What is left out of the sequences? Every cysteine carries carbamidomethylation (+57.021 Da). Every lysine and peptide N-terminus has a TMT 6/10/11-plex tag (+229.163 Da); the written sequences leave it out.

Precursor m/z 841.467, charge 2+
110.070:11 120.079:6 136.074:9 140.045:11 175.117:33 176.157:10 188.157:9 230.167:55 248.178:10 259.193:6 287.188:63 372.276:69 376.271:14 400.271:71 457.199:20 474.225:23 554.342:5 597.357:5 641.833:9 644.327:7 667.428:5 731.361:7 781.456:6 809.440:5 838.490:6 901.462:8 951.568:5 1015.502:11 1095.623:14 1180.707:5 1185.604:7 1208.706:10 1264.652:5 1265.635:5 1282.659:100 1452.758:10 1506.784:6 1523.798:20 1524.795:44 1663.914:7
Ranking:
1. GIPGLNGLSGIP[Oxidation]GER	0.70
Peak labels: 175.12 [y1] | 474.23 [y4] | 644.33 [y6] | 731.36 [y7] | 901.46 [y9] | 1015.50 [y10] | 1185.60 [y12] | 1282.66 [y13] | 641.83 [y13(2+)] | 287.19 [b1] | 400.27 [b2] | 554.34 [b4] | 667.43 [b5] | 838.49 [b7] | 951.57 [b8] | 1095.62 [b10] | 1208.71 [b11] | 457.20 [y4-NH3] | 1264.65 [y13-H2O] | 1265.64 [y13-NH3] | 259.19 [a1] | 372.28 [a2] | 1180.71 [a11] | 230.17 [whole tag]

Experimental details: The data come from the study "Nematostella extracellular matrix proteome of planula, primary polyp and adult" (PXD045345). This one is from Nematostella vectensis. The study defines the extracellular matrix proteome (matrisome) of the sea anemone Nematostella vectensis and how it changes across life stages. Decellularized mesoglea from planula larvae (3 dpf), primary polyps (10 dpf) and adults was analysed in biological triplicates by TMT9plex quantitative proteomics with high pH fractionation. The sample: material: decellularized mesoglea (extracellular matrix). The digesting enzyme was trypsin. For these measurements the instrument was Q Exactive.